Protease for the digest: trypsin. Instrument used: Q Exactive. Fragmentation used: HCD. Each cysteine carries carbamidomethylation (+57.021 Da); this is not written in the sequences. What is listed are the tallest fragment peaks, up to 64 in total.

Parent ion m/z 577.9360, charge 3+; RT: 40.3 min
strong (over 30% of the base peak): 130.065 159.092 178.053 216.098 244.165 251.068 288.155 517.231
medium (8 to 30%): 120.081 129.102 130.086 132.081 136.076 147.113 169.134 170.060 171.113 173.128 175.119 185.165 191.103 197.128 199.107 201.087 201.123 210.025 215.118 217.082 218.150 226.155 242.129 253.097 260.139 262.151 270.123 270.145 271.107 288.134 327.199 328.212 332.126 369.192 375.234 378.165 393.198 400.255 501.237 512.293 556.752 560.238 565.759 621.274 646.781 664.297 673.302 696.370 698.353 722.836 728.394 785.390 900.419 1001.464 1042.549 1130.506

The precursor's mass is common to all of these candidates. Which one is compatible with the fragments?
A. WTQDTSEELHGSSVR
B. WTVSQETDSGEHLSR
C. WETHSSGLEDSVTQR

B fits best.

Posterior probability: 99%
Explained peaks: Imm-W 159.092, y1 175.119, a2 260.139, y2 262.151, b2-H2O 270.123, int. TVS-H2O 270.145, b2 288.134, int. TVS 288.155, b3-H2O 369.192, y3 375.234, y7²⁺ 393.198, y9²⁺ 501.237, y4 512.293, y10-H2O²⁺ 556.752, y10²⁺ 565.759, y11-NH3²⁺ 621.274, y12-H2O²⁺ 664.297, y12²⁺ 673.302, y6 698.353, y13²⁺ 722.836, y7 785.390, y8 900.419, y9 1001.464, y10 1130.506